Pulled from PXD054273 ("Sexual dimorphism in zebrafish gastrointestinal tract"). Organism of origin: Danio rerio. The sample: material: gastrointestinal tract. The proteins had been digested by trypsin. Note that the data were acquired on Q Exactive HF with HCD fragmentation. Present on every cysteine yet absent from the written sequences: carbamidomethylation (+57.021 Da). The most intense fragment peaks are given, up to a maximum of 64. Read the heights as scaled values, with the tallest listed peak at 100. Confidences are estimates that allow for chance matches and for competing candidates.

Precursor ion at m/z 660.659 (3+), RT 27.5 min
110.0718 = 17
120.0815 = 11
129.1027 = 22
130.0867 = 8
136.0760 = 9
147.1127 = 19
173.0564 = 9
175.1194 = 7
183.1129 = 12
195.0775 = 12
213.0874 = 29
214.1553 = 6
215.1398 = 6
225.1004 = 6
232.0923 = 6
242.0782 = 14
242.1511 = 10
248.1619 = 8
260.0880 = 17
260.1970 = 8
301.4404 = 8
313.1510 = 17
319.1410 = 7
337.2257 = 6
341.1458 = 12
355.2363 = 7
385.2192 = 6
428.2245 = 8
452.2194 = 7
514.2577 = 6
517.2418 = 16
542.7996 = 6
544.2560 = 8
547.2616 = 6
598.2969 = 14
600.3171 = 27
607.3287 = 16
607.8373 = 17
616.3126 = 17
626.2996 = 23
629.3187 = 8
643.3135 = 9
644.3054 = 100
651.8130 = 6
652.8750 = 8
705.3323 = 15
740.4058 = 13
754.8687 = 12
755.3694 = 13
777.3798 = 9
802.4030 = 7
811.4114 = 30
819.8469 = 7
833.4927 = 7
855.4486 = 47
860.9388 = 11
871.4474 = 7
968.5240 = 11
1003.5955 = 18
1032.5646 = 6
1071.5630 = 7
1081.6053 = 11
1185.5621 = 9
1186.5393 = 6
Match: DGSVLVSHGGAEMGQGLHTK [high, 99%]
Formula: C82H134N26O29S | Explained intensity: 30% | Backbone bonds with an ion: 11 of 19 | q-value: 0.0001 | Source protein: Aldehyde oxidase 6 (aox6, F1Q5R8) | Protein's organism: Danio rerio | Order not fixed by the main ion series: D1-G2, S7-H8, G9-E12, G14-L17
Peak annotations:
147.1127: y1 +K
248.1619: y2 +T
385.2192: y3 +H
740.4058: y7
871.4474: y8 +M
1185.5621: y12
705.3323: y14 2+ +SH
754.8687: y15 2+ +V
811.4114: y16 2+ +L
860.9388: y17 2+ +V
173.0564: b2 +DG
260.0880: b3 +S
129.1027: y1-H2O
130.0867: y1-NH3
802.4030: y16-H2O 2+
242.0782: b3-H2O
341.1458: b4-H2O
232.0923: a3
110.0718: imm. H
755.3694: y15 2+ 13C